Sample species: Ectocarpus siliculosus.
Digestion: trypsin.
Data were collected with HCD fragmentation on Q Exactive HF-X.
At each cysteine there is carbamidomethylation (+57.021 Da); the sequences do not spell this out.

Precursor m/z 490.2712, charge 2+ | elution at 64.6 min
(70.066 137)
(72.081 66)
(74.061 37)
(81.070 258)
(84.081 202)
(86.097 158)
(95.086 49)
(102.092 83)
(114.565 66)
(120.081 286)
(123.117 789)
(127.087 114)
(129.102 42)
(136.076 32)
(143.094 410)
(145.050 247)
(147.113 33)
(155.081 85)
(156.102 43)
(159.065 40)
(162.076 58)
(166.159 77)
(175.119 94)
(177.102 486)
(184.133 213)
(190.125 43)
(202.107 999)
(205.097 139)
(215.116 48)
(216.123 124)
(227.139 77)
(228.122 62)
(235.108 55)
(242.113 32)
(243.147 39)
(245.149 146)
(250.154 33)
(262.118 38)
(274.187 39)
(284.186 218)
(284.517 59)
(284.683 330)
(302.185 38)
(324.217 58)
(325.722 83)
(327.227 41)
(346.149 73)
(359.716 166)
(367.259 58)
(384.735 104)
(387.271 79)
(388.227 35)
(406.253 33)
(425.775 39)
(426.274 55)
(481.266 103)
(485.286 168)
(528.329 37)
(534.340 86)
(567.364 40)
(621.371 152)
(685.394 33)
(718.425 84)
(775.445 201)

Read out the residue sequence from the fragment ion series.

The 2+ precursor ion, m/z 490.2712, has neutral mass 978.528 Da.

From the C-terminus, the y series, with water plus one proton (19.018) as its origin:
y1 175.119: +156.101 = R
y2 274.187: +99.068 = V
y3 387.271: +113.084 = L/I
y4 534.340: +147.069 = F
y5 621.371: +87.031 = S
y6 718.425: +97.054 = P
y7 775.445: +57.020 = G
Subtracting the last y ion from MH+: 204.09 = a gap consistent with F + G

Starting from a proton (1.007), the b series reads from the N-terminus:
b2 205.097: +204.090 = a gap consistent with F + G
b3 262.118: +57.021 = G

What the steps support is (204.090 Da)GPSFLVR; they leave the rest open. Mass does not tell L from I, so L stands for either.

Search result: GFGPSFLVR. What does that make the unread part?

The gap of 204.090 is GF, calculated 204.090.
The whole peptide comes to 978.529 Da, against 978.528 measured.

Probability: 99%
Assigned peaks:
70.066	imm P
72.081	imm V
86.097	imm L/I
120.081	imm F
175.119	y1
177.102	a2
205.097	b2
242.113	internal GPS
262.118	b3
274.187	y2
302.185	y5-H2O^2+
359.716	y6^2+
387.271	y3
388.227	y7^2+
481.266	p-H2O^2+
534.340	y4
621.371	y5
718.425	y6
775.445	y7